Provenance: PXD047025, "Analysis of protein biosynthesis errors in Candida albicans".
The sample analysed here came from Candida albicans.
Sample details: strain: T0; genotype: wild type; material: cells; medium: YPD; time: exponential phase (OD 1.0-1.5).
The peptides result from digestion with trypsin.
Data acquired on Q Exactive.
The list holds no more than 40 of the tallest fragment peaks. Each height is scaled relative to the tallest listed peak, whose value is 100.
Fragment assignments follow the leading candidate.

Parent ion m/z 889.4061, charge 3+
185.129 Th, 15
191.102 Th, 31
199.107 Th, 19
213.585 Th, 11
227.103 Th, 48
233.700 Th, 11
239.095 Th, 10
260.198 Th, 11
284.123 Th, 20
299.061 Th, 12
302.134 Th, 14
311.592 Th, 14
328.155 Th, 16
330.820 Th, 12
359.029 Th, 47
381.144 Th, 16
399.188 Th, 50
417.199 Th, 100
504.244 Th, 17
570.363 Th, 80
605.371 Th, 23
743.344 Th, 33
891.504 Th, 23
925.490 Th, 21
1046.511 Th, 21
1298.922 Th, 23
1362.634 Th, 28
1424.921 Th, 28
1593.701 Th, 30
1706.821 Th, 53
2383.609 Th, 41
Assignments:
- y2 +TA, 191.102
- y4 +PE, 417.199
- b2 +AI, 185.129
- b12, 1362.634
- y3-H2O, 302.134
- y4-H2O, 399.188
Plausible peptides:
1. AIEAFRENNTSEETIENATEPETA [60%]
Observed mass: 2665.196 Da